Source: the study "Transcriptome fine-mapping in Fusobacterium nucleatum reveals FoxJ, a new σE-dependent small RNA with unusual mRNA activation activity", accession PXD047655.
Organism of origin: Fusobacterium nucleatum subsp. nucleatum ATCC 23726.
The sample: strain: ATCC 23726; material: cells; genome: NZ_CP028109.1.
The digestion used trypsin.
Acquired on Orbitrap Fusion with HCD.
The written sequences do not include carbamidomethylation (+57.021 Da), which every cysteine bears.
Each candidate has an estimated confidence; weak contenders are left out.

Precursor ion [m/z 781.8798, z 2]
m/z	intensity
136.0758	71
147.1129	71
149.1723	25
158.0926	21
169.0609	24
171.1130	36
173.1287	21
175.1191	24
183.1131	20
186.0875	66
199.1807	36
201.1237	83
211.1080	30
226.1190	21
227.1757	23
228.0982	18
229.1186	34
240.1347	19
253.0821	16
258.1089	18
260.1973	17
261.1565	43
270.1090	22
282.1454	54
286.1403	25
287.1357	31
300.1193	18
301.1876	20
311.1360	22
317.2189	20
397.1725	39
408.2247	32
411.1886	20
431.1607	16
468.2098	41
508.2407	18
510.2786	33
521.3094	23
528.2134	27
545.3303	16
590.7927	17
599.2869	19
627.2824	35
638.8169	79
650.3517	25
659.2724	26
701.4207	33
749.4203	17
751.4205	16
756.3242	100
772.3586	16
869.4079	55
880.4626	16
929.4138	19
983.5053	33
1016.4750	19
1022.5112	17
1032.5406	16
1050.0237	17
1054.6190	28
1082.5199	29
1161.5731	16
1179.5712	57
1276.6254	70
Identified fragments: y1 +K = 147.11, y2 +N = 261.16, y3 +F = 408.22, y4 +I = 521.31, y5 +E = 650.35, y6 +V = 749.42, y7 +M = 880.46, y9 +SD = 1082.52, y10 +P = 1179.57, y11 +P = 1276.63, y11(2+) = 638.82, b2 +NA = 186.09, b3 +T = 287.14, y10-H2O = 1161.57, b2-NH3 = 169.06, b3-NH3 = 270.11, a2 = 158.09, internal PPS = 282.15, internal PSD = 300.12, internal PPSD = 397.17, internal PSDM = 431.16, internal PPSDM = 528.21, internal PPSDMV = 627.28, internal PSDMVE = 659.27
Call: NATPPSDMVEIFNK (99%)
Elemental formula: C68H107N17O23S
Intensity explained: 43%
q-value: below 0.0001
Observed mass: 1561.745 Da
Order taken from the database: N1-A2, S6-D7